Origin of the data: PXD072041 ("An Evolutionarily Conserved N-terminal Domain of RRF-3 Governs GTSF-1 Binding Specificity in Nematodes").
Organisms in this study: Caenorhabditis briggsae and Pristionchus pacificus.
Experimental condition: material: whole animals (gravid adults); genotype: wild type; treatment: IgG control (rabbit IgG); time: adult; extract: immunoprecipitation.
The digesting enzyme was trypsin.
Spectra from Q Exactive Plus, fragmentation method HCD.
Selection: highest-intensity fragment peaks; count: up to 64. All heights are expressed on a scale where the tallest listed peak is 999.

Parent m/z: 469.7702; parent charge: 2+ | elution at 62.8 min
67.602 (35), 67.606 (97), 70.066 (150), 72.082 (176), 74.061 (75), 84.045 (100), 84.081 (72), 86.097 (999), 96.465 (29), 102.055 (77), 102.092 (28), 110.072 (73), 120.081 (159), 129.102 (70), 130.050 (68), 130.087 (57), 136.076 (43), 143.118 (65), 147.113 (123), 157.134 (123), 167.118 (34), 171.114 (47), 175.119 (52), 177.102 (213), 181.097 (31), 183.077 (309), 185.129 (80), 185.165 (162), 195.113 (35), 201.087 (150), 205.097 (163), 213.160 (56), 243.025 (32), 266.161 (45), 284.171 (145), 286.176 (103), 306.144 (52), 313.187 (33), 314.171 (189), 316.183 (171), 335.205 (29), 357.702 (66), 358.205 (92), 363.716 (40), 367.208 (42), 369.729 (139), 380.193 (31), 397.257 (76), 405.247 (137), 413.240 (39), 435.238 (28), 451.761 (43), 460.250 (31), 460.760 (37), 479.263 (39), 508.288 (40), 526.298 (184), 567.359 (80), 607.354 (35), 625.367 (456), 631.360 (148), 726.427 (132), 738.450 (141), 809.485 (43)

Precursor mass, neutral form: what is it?
The value is 937.526 Da, the product of (m/z − 1.00728) and 2.

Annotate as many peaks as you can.
  72.08 imm. V
  84.05 imm. E-H2O
  84.08 imm. K-NH3
  86.10 imm. L/I
  102.06 a1
  110.07 imm. H
  129.10 y1-H2O
  130.05 b1
  130.09 y1-NH3
  147.11 y1
  157.13 int AL-CO
  183.08 b2-H2O
  185.13 int AL
  185.17 int LV-CO
  201.09 b2
  213.16 int LV
  266.16 y2-H2O
  284.17 y2
  286.18 a3
  313.19 y5++
  314.17 b3
  369.73 y6++
  380.19 int ELH
  397.26 y3
  405.25 y7++
  413.24 b4
  460.76 prec-H2O++
  479.26 int VELH
  508.29 y4-H2O
  526.30 y4
  607.35 y5-H2O
  625.37 y5
  738.45 y6
  809.49 y7

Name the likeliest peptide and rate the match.
[Acetyl]-SALVELHK
P(correct): 99%

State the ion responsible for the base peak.
m/z 86.097 is due to imm. L/I, that is, the immonium ion of leucine or isoleucine.